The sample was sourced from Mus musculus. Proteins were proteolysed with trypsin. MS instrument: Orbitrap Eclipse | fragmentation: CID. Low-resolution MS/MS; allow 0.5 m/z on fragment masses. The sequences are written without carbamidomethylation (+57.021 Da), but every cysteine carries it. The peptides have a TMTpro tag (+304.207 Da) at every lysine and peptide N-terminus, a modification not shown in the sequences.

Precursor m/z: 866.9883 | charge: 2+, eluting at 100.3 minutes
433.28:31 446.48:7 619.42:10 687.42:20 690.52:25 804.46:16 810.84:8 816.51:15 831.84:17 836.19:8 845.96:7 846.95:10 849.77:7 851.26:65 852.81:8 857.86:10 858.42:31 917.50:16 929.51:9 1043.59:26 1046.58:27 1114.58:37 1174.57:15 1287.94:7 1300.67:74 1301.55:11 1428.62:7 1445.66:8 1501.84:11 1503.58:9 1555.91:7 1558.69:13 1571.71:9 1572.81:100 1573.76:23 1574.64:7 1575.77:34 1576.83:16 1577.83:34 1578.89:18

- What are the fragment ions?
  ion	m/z
y6	687.42
y7	816.51
y8	929.51
y9	1043.59
y10	1114.58
y11	1300.67
b1	433.28
b2	619.42
b3	690.52
b4	804.46
b5	917.50
b6	1046.58
b7	1174.57
b10	1445.66
b10-NH3	1428.62
parent-H2O++	858.42
y11 isotope	1301.55

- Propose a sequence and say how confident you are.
  1) QWANLEQLSAIR (99%)

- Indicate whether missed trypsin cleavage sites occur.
  No missed sites.